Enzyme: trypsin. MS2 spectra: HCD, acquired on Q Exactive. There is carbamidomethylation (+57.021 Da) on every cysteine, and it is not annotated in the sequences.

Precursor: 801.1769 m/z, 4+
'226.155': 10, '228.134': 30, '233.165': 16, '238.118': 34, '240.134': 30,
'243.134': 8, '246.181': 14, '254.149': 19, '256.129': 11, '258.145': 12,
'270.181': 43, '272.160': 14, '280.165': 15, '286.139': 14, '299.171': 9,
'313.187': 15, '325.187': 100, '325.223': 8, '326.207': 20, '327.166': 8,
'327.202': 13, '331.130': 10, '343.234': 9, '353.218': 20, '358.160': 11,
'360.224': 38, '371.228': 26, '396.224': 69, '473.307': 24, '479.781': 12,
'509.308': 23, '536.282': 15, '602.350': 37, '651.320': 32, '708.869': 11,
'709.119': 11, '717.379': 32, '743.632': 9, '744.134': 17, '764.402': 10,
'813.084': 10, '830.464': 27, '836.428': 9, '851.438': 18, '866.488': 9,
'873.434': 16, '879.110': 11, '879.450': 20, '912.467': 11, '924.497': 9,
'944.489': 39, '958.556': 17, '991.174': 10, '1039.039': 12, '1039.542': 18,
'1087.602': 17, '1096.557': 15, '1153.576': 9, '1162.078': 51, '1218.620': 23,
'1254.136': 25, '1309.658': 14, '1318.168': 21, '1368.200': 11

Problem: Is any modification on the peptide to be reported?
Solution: None.

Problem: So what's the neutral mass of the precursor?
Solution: 3200.678 Da, the result of (m/z minus 1.00728) times 4.

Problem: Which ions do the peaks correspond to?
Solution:
| m/z | ion |
|---|---|
| 246.181 | y2 |
| 360.224 | y3 |
| 473.307 | y4 |
| 602.350 | y5 |
| 717.379 | y6 |
| 830.464 | y7 |
| 958.556 | y8 |
| 479.781 | y8²⁺ |
| 1087.602 | y9 |
| 396.224 | y10³⁺ |
| 866.488 | y14²⁺ |
| 1039.039 | y17²⁺ |
| 1096.557 | y18²⁺ |
| 1162.078 | y19²⁺ |
| 1218.620 | y20²⁺ |
| 1254.136 | y21²⁺ |
| 836.428 | y21³⁺ |
| 1318.168 | y22²⁺ |
| 879.110 | y22³⁺ |
| 944.489 | y24³⁺ |
| 270.181 | b3 |
| 371.228 | b4 |
| 1309.658 | y22-NH3²⁺ |
| 353.218 | b4-H2O |
| 343.234 | a4 |
| 228.134 | internal-VQ |
| 238.118 | internal-GTP-H2O |
| 240.134 | internal-EK-H2O |
| 243.134 | internal-EL |
| 254.149 | internal-LGT-H2O |
| 256.129 | internal-GTP |
| 258.145 | internal-EK |
| 272.160 | internal-LGT |
| 299.171 | internal-VQA |
| 313.187 | internal-QAI |
| 325.187 | internal-PVQ |
| 327.202 | internal-INV |
| 358.160 | internal-LDE |
| 509.308 | internal-PVQAI |
| 879.450 | y22³⁺+i |
| 1039.542 | y17²⁺+i |

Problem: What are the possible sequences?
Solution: {"VLGTPVQAIMDTEDRELFVEKLDEINVK": "99%"}

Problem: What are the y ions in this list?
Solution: y2, y3, y4, y5, y6, y7, y8, y9, y10, y14, y17, y18, y19, y20, y21, y22 and y24.

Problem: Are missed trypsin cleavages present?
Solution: Yes, 2: after R15 and K21.

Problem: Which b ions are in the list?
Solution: b3 and b4.